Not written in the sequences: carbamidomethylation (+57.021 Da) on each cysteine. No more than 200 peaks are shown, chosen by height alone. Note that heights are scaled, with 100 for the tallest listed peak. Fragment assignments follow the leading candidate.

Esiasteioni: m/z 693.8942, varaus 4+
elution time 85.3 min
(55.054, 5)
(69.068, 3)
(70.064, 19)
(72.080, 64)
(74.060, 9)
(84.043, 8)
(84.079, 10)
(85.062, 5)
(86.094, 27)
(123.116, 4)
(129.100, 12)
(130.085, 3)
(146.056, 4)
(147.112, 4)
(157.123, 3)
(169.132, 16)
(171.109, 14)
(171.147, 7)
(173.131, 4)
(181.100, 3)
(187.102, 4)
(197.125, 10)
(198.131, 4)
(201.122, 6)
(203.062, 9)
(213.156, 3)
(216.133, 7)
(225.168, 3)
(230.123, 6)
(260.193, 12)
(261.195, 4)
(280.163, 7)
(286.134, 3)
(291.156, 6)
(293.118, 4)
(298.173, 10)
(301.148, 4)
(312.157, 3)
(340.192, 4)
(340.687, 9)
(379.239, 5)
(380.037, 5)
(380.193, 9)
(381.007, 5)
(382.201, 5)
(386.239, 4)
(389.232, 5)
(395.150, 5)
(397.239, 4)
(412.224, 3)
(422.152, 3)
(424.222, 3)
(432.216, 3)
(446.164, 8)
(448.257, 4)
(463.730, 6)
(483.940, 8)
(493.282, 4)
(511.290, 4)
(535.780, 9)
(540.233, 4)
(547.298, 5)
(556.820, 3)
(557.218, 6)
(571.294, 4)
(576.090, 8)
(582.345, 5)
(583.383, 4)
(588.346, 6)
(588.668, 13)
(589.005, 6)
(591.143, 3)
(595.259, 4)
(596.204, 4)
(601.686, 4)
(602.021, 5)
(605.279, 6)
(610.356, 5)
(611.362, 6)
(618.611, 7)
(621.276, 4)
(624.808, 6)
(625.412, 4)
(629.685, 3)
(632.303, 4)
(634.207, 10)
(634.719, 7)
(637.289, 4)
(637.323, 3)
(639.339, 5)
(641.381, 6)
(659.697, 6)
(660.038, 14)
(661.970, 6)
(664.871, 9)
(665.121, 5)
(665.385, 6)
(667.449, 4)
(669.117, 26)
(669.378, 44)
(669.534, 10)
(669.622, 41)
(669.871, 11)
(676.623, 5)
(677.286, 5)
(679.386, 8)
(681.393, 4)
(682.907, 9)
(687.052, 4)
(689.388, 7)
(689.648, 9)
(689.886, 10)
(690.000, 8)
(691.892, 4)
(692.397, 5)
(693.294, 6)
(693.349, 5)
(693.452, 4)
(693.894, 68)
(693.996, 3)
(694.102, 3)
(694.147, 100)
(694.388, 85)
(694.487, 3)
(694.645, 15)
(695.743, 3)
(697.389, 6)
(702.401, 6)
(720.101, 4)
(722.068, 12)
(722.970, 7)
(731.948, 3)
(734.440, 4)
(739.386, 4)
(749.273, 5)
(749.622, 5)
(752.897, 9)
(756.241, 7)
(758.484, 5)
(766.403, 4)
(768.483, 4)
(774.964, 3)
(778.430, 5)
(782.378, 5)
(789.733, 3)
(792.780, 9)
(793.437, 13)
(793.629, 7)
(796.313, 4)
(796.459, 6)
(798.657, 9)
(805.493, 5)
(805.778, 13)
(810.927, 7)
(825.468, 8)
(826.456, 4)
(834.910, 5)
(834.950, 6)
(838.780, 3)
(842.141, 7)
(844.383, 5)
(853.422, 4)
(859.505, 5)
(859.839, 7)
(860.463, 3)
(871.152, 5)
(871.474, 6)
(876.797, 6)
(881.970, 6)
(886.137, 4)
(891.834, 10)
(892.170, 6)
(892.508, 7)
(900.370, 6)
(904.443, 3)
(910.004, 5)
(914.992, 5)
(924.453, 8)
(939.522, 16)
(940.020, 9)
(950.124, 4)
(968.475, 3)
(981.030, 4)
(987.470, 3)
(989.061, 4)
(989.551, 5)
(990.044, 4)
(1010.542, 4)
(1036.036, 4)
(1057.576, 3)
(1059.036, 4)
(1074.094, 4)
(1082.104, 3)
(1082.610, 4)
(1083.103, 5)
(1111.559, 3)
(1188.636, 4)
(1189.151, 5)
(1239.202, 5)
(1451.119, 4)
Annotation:
147.112,y1 +K
74.060,y1 2+
260.193,y2 +I
389.232,y3 +E
782.378,y6 +TYE
853.422,y7 +A
924.453,y8 +A
483.940,y12 3+
825.468,y14 2+ +TV
588.346,y15 3+ +L
939.522,y16 2+ +D
989.061,y17 2+ +V
659.697,y17 3+
1082.104,y19 2+ +SV
1188.636,y21 2+ +NV
792.780,y21 3+
891.834,y24 3+ +PTV
197.125,b2 +VP
298.173,b3 +T
397.239,b4 +V
511.290,b5 +N
610.356,b6 +V
697.389,b7 +S
796.459,b8 +V
1010.542,b10 +VD
130.085,y1-NH3
280.163,b3-H2O
379.239,b4-H2O
493.282,b5-H2O
679.386,b7-H2O
169.132,a2
689.388,parent-H2O 4+
689.648,parent-NH3 4+
693.894,parent 4+
70.064,imm. P
72.080,imm. V
84.043,imm. E-H2O
86.094,imm. L/I
261.195,y2 isotope
694.147,parent 4+ isotope
892.170,y24 3+ isotope
892.508,y24 3+ 2nd isotope
940.020,y16 2+ isotope
1082.610,y19 2+ isotope
1083.103,y19 2+ 2nd isotope
Call: VPTVNVSVVDLTVRIQKAATYEEIK
Confidence: 0.99
Elemental formula: C124H210N32O39 | Calculated monoisotopic mass: 2771.5433 Da | Mass error: +1.6 ppm | Share of listed intensity explained: 35% | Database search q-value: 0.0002 | Source protein: glyceraldehyde-3-phosphate dehydrogenase (phosphorylating) (g3pdh, A0A1S6PVK8) | Protein positions: 65-89 | Observed mass: 2771.548 Da

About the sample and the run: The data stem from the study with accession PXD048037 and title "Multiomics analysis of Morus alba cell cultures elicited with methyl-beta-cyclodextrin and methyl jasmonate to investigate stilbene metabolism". The sample derives from Morus alba. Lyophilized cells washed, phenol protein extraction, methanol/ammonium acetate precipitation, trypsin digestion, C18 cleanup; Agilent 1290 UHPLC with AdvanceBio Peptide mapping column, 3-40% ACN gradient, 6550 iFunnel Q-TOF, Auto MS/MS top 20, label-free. Sample details: material: suspension culture cells; extract: total protein, phenol extraction, tryptic digest; time: 72 h. Enzyme: trypsin. MS2 spectra: CID, acquired on 6550 iFunnel Q-TOF LC/MS.